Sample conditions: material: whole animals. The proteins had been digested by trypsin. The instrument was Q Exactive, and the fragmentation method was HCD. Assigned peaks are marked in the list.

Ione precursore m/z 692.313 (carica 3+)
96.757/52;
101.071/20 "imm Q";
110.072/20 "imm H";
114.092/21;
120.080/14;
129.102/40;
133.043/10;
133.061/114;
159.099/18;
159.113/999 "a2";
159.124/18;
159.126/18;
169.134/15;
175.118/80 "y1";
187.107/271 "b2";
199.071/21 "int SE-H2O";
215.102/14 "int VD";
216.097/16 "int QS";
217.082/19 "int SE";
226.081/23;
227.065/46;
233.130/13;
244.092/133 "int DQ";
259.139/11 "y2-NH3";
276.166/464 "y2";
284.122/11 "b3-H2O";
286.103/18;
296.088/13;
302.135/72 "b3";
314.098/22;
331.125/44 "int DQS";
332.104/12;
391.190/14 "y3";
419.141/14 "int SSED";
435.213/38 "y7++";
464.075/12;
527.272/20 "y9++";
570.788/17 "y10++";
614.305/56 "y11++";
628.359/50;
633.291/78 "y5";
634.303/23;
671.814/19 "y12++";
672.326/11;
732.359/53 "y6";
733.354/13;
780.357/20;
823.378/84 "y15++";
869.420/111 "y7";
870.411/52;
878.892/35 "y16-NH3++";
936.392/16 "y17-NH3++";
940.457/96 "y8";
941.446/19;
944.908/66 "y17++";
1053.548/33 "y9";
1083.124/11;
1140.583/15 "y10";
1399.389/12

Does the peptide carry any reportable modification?
No, nothing to report.

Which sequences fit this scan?
SVDQSSEDSSLAHVNQDTR
Est. probability: 99%

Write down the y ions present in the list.
y1, y2, y3, y5, y6, y7, y8, y9, y10, y11, y12, y15 and y17.